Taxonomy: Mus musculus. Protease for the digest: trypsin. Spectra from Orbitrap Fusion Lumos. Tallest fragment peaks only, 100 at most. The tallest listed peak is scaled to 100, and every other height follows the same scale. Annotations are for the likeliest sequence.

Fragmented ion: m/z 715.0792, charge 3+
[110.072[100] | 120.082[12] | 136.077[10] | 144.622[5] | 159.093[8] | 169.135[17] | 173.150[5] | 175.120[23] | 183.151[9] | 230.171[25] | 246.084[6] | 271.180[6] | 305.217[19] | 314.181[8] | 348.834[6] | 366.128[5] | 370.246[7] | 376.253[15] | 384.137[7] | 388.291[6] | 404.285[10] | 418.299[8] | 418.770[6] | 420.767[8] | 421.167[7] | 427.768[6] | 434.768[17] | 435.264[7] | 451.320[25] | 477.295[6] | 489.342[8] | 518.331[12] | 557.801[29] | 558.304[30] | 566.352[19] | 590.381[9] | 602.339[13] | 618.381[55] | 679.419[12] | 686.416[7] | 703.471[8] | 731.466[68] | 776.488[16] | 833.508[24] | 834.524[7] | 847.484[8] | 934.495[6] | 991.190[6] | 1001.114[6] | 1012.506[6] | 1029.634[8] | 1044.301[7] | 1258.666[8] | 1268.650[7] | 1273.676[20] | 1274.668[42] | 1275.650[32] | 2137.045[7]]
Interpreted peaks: 451.320: y1, 566.352: y2, 776.488: y4, 833.508: y5, 1029.634: y7, 376.253: b1, 489.342: b2, 618.381: b3, 731.466: b4, 434.768: b5++, 557.801: b7++, 1258.666: y9-NH3, 590.381: a3, 703.471: a4, 384.137: int HMD, 110.072: immonium H, 305.217: tag ion, 558.304: b7++ iso1
Assignment: [TMTpro]-ALELHMDPVGPLDK[TMTpro] (confidence 0.99)
PTMs: a TMTpro tag on the N-terminus and a TMTpro tag on K14
Molecular formula: C84[13C]14H161N19[15N]4O27S
Monoisotopic mass: 2142.2004 Da
Cleavages seen: 10 of 13
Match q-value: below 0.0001
From protein: Transmembrane protein 59-like (Tmem59l, Q7TNI2)
Residues: 211-224
Residues whose order the peaks leave open: M6-D7, P8-V9, P11-L12